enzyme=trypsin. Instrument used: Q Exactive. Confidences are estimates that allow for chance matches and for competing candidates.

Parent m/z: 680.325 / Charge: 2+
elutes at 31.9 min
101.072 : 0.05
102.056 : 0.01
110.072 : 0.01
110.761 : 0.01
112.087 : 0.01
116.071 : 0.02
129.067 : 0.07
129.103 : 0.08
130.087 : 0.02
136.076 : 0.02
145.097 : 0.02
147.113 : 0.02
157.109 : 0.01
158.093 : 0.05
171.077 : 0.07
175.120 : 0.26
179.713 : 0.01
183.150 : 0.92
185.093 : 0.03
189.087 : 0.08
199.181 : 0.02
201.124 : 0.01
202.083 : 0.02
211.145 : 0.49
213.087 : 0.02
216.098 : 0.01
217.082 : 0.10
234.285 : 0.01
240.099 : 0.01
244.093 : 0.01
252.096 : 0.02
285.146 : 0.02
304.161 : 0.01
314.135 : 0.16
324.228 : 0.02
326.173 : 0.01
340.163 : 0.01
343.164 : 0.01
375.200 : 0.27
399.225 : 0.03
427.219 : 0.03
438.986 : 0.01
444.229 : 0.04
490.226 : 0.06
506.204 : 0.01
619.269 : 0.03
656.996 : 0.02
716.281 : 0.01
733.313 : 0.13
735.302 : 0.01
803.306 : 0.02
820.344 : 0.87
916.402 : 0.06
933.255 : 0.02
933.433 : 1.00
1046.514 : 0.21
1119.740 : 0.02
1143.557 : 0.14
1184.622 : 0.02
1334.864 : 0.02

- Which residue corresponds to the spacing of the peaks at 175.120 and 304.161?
  The step is 129.041; glutamate (E) has residue mass 129.043 and matches it.

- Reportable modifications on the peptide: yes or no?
  No, there is none to report.

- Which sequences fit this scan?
  TDPIISNEDAER, 99%

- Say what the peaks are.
  175.120 y1; 304.161 y2; 375.200 y3; 490.226 y4; 619.269 y5; 733.313 y6; 820.344 y7; 933.433 y8; 1046.514 y9; 1143.557 y10; 217.082 b2; 314.135 b3; 427.219 b4; 157.109 y1-H2O; 158.093 y1-NH3; 716.281 y6-NH3; 916.402 y8-NH3; 189.087 a2; 399.225 a4; 183.150 internal-PI-CO; 185.093 internal-DP-CO; 201.124 internal-IS; 202.083 internal-SN; 211.145 internal-PI; 213.087 internal-DP; 216.098 internal-NE-CO; 244.093 internal-NE; 324.228 internal-PII; 326.173 internal-DPI; 102.056 imm. E; 112.087 imm. R-NH3

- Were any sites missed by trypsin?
  There are none.